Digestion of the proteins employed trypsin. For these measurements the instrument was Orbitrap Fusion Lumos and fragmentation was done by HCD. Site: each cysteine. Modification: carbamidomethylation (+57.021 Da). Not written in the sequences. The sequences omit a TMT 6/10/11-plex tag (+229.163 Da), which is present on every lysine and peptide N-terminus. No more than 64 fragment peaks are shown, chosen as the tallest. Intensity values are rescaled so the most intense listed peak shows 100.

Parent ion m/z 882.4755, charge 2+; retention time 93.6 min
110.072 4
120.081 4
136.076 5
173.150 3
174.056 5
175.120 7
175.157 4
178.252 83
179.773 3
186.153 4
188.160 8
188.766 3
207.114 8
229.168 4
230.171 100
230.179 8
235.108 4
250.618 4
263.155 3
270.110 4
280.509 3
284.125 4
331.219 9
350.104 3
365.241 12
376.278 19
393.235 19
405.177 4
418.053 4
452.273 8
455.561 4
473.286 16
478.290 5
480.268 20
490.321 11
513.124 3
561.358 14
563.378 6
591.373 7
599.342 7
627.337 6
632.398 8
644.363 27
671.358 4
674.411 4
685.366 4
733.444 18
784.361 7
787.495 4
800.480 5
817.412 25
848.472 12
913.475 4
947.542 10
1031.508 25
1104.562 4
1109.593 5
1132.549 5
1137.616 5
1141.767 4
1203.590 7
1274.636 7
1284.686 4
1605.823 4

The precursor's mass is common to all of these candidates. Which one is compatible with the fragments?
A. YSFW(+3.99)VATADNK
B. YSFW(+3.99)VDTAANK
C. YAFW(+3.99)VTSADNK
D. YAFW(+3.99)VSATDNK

Choose B, YSFW(+3.99)VDTAANK.

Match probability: 0.90
Fragment assignments: y1 at 376.278, y2 at 490.321, y3 at 561.358, y4 at 632.398, y5 at 733.444, y6 at 848.472, y7 at 947.542, y8 at 1137.616, y9 at 1284.686, b1 at 393.235, b2 at 480.268, b3 at 627.337, b4 at 817.412, b6 at 1031.508, b7 at 1132.549, b8 at 1203.590, b9 at 1274.636, a1 at 365.241, a2 at 452.273, a3 at 599.342, a7 at 1104.562, int. SF-CO at 207.114, int. SF at 235.108, int. W(+3.99)VD at 405.177, Imm-F at 120.081, Imm-Y at 136.076, whole tag at 230.171